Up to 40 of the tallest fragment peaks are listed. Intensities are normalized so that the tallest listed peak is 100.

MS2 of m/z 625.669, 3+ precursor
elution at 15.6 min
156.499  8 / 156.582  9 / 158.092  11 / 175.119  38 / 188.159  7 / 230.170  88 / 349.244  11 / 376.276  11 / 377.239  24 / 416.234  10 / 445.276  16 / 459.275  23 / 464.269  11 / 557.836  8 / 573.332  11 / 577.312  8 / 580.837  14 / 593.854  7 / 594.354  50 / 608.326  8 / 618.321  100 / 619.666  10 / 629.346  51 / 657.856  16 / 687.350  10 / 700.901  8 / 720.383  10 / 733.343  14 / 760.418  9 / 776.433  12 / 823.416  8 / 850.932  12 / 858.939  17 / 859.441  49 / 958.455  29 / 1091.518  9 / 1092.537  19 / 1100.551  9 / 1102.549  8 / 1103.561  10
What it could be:
1. [TMT6plex]-GESGK[TMT6plex]PGAN[Deamidated]GLSGER, 0.90
Mods: a TMT 6/10/11-plex tag on the N-terminus, a TMT 6/10/11-plex tag on K5 and deamidation on N9
Bonds covered: 6 of 14
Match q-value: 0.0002
Source protein: Collagen alpha-1(III) chain (COL3A1, P02461)
Protein positions: 978-992
Taxon: Homo sapiens
Peak assignments: 158.092 [y1-17] | 175.119 [y1] | 230.170 [cleaved tag] | 416.234 [b2] | 459.275 [b5(2+)] | 618.321 [y6] | 619.666 [precursor-18(3+)] | 629.346 [b9(2+)] | 657.856 [b10(2+)] | 733.343 [y7] | 958.455 [y10]

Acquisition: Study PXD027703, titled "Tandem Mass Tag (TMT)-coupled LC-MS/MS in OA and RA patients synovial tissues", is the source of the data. The sample was sourced from Homo sapiens. Sample details: run type: fraction series; material: synovial tissue; mixed groups: rheumatoid arthritis pools and osteoarthritis pools; extract: high pH reversed-phase peptide fraction. Protease: trypsin. MS instrument: Q Exactive | fragmentation: HCD.